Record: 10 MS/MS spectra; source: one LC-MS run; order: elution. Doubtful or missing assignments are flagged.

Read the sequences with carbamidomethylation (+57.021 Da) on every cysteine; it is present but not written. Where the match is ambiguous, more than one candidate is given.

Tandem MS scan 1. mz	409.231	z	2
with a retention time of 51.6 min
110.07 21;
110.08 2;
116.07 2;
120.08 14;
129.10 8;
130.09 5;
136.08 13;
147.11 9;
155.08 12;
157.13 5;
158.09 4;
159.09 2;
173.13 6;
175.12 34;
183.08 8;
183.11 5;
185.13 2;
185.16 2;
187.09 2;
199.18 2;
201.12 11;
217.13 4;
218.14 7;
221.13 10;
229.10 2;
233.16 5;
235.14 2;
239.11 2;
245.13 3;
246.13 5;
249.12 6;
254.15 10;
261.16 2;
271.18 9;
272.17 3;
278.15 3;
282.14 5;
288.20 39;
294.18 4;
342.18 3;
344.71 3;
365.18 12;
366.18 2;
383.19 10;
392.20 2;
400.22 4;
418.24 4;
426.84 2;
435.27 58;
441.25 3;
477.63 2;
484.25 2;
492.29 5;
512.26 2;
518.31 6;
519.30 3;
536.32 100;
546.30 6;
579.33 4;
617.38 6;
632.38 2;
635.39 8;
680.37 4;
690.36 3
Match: (pyro)-EAVTFLR
Confidence in the match: 0.75
Other candidates: none of these (confidence 0.25)
Labelled peaks: imm F = 120.08 | a2 = 155.08 | y1-NH3 = 158.09 | internal VT-CO = 173.13 | y1 = 175.12 | b2 = 183.08 | internal VT-H2O = 183.11 | internal VT = 201.12 | internal TF-CO = 221.13 | internal FL-CO = 233.16 | internal TF = 249.12 | internal FL = 261.16 | y2-NH3 = 271.18 | b3 = 282.14 | y2 = 288.20 | y6-H2O^2 = 344.71 | b4-H2O = 365.18 | b4 = 383.19 | precursor-H2O^2 = 400.22 | y3-NH3 = 418.24 | y3 = 435.27 | y4-H2O = 518.31 | y4-NH3 = 519.30 | y4 = 536.32 | y5-H2O = 617.38 | y5 = 635.39

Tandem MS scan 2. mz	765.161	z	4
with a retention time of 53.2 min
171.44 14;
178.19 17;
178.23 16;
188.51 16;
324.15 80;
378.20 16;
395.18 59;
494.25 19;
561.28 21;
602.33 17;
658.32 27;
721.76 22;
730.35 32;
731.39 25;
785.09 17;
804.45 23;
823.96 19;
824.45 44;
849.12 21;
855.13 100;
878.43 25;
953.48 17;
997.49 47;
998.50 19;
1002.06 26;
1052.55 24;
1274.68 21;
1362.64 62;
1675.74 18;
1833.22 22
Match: WHAVPPQHTLGSVPGSSIALRPRPGEPGR via the M+1 peak
Confidence in the match: 0.90
Other candidates: none
Calculated monoisotopic mass: 3055.6217 Da
Species: Homo sapiens
Order not shown by the fragments: W1-H2, P5-H8, L10-V13, P14-R21, P22-R29
Labelled peaks: b2 = 324.15 | b3 = 395.18 | b4 = 494.25 | internal PPQHT = 561.28 | b21^3 = 731.39 | y16^2 = 823.96 | y25^3 = 855.13 | b8 = 953.48 | y20^2 = 1002.06

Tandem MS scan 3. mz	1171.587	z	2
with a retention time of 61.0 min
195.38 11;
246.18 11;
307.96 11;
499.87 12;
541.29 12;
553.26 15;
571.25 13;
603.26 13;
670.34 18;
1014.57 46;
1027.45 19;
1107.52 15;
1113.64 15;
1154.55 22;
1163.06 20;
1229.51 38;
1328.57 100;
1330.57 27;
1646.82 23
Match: VTTVASHTS(fo)DSDVPSGVTEVVVK
Confidence in the match: 0.20
Other candidates: VTTVASHT(fo)SDSDVPSGVTEVVVK (confidence 0.10); none of these (confidence 0.70)
The peaks do not settle the modification site.
Labelled peaks under the best match: y2 = 246.18 | b6-H2O = 541.29 | y10 = 1014.57 | b10 = 1027.45 | y11 = 1113.64 | precursor-NH3^2 = 1163.06 | b12 = 1229.51 | b13 = 1328.57 | y16 = 1646.82

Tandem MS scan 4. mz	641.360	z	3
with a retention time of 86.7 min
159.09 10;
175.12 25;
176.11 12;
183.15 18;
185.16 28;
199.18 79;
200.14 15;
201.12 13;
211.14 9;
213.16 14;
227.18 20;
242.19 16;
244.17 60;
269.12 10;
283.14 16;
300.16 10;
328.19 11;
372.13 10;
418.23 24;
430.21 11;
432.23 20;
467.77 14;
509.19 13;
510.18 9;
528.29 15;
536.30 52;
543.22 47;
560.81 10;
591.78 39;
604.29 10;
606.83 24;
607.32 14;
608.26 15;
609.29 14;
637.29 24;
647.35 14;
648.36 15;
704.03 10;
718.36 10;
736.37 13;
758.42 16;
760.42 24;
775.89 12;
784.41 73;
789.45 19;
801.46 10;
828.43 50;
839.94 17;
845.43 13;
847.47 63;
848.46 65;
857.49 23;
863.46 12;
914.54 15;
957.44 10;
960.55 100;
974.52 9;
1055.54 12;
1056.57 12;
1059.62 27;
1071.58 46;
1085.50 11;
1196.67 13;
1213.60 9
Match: IIKPCNHVLSLS(fo)FPIR
Confidence in the match: 0.80
Other candidates: none of these (confidence 0.20)
Labelled peaks: y1 = 175.12 | a2 = 199.18 | b2 = 227.18 | internal PCN = 372.13 | b7^2 = 432.23 | internal PCNH = 509.19 | internal PCNHV = 608.26 | y5 = 647.35 | y13-NH3^2 = 775.89 | y13^2 = 784.41 | y14-NH3^2 = 839.94 | y7 = 847.47 | y14^2 = 848.46 | b7 = 863.46 | y8 = 960.55 | y9 = 1059.62 | y10 = 1196.67

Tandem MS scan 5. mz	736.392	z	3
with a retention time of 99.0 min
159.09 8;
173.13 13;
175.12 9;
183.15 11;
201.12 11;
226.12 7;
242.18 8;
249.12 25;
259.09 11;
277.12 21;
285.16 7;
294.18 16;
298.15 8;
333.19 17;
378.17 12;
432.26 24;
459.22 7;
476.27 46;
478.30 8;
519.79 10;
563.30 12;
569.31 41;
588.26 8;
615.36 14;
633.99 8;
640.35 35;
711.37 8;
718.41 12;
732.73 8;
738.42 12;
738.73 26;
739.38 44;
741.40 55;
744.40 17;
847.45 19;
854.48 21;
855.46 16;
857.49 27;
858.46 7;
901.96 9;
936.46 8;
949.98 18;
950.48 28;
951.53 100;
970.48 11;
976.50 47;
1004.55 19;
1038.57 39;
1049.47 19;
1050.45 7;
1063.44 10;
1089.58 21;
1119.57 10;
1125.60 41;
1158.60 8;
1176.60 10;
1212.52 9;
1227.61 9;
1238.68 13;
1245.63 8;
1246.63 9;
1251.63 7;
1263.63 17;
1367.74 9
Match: VAEGHNKMLSNVAERVTVPR
Confidence in the match: 0.35
Other candidates: none of these (confidence 0.65)
Labelled peaks: y1 = 175.12 | y15^2 = 857.49 | b12-NH3 = 1263.63

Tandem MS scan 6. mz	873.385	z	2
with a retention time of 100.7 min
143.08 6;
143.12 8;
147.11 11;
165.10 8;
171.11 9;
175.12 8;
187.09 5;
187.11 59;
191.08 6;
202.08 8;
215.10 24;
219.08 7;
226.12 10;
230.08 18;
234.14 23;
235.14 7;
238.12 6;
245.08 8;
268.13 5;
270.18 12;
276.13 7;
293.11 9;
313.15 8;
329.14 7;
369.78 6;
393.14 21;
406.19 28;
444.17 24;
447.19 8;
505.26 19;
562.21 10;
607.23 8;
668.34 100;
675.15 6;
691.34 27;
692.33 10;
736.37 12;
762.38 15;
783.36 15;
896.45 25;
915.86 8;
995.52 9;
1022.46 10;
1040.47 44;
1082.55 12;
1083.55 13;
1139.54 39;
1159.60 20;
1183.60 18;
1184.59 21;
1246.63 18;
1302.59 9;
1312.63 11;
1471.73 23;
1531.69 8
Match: DVNDYVS(fo)YAWVGDSK
Confidence in the match: 0.90
Other candidates: none
Calculated monoisotopic mass: 1744.7580 Da
Species: Homo sapiens
Order not shown by the fragments: D1-V2, S7-Y8, G12-D13
Labelled peaks: y1 = 147.11 | a2 = 187.11 | internal ND-CO = 202.08 | b2 = 215.10 | internal ND = 230.08 | y2 = 234.14 | b3 = 329.14 | internal NDY = 393.14 | y4 = 406.19 | b4 = 444.17 | y5 = 505.26 | b5 = 607.23 | y6 = 691.34 | y7 = 762.38 | y9-H2O = 1022.46 | y9 = 1040.47 | y10 = 1139.54 | y11 = 1302.59 | y13 = 1531.69

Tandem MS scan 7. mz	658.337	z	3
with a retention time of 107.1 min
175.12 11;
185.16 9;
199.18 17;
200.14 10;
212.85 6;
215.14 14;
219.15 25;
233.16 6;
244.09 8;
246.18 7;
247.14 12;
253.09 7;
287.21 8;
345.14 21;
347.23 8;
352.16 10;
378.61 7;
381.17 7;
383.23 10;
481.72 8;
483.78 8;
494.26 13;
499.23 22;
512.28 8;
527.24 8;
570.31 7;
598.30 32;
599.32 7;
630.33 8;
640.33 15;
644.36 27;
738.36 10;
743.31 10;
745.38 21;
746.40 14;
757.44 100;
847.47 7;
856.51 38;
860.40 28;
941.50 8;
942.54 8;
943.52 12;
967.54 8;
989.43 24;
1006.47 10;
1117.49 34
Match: FVDHVFDEQVID(-h2o)SLTVK
Confidence in the match: 0.65
Other candidates: FVDHVFDEQVIDS(-h2o)LTVK (confidence 0.20); none of these (confidence 0.15)
The peaks do not settle the modification site.
Species: Homo sapiens
Labelled peaks under the best match: internal LT = 215.14 | a2 = 219.15 | y2 = 246.18 | b2 = 247.14 | internal DH = 253.09 | y3 = 347.23 | internal VDH = 352.16 | y9-H2O^2 = 483.78 | b4 = 499.23 | a5 = 570.31 | b5 = 598.30 | y6 = 644.36 | b6 = 745.38 | y7 = 757.44 | y8 = 856.51 | b7 = 860.40 | y9-NH3 = 967.54 | b8 = 989.43 | b9 = 1117.49

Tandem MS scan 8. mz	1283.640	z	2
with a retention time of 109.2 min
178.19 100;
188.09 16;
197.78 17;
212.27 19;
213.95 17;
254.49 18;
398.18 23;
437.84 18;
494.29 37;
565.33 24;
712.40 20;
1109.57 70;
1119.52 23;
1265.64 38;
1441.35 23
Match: LGTQHPESNSAGNDVFAKFSAFIK via the M+1 peak
Confidence in the match: 0.60
Other candidates: none of these (confidence 0.40)
Labelled peaks: y5 = 565.33 | y6 = 712.40

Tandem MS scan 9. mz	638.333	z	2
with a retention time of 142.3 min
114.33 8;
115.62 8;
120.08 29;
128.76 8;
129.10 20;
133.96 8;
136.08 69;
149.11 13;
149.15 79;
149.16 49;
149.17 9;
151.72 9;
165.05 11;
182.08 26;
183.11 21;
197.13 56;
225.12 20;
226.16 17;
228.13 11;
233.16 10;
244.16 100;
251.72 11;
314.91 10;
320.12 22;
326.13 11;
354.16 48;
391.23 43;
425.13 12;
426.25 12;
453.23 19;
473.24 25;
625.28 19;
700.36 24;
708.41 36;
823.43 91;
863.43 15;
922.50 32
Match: (pyro)-EIEVDGFLFPK
Confidence in the match: 0.75
Other candidates: none of these (confidence 0.25)
Labelled peaks: imm F = 120.08 | y1-H2O = 129.10 | a2 = 197.13 | b2 = 225.12 | y2-H2O = 226.16 | y2 = 244.16 | internal DGF = 320.12 | b3 = 354.16 | y3 = 391.23 | b4 = 453.23 | b6 = 625.28 | y6 = 708.41 | y7 = 823.43 | y8 = 922.50

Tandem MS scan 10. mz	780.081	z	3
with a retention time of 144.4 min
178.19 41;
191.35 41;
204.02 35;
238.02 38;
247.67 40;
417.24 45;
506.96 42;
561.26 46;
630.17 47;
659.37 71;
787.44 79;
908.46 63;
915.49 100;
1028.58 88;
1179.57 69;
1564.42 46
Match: PLTPLQEEMASLLQQIEIER
Confidence in the match: 0.90
Other candidates: none
Calculated monoisotopic mass: 2337.2250 Da
Species: Homo sapiens
Order not shown by the fragments: P1-E8, M9-L12, I16-E17, I18-R20
Labelled peaks: y3 = 417.24 | y5 = 659.37 | y6 = 787.44 | b8 = 908.46 | y7 = 915.49 | y8 = 1028.58 | b11-H2O = 1179.57

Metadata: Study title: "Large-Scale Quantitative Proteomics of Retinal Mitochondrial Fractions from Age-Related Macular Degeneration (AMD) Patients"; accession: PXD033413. organism=Homo sapiens. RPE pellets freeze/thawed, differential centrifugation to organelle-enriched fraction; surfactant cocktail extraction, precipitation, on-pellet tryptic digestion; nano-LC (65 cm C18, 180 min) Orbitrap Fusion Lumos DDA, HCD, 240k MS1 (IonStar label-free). Sample conditions: material: retinal pigment epithelium, organelle-enriched fraction; clinical group: no AMD (Minnesota Grading System stage 1). Protease for the digest: trypsin. The data come from Orbitrap Fusion Lumos.